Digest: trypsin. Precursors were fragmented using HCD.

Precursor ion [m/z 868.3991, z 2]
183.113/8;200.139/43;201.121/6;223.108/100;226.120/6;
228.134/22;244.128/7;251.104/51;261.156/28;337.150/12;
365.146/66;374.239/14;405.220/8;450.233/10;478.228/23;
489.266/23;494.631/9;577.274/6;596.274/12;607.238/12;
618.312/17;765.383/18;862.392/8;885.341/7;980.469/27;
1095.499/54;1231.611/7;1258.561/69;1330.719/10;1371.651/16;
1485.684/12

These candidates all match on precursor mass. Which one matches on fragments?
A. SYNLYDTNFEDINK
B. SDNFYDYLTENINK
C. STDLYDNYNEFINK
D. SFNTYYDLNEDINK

A = SYNLYDTNFEDINK.

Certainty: 99%
Annotated peaks:
int. NL-CO 200.139
a(2)+ 223.108
int. NL 228.134
y(2)-NH3+ 244.128
b(2)+ 251.104
y(2)+ 261.156
a(3)+ 337.150
b(3)+ 365.146
y(3)+ 374.239
a(4)+ 450.233
b(4)+ 478.228
y(4)+ 489.266
y(5)+ 618.312
y(6)+ 765.383
y(7)-NH3+ 862.392
y(8)+ 980.469
y(9)+ 1095.499
y(10)+ 1258.561
y(11)+ 1371.651
y(12)+ 1485.684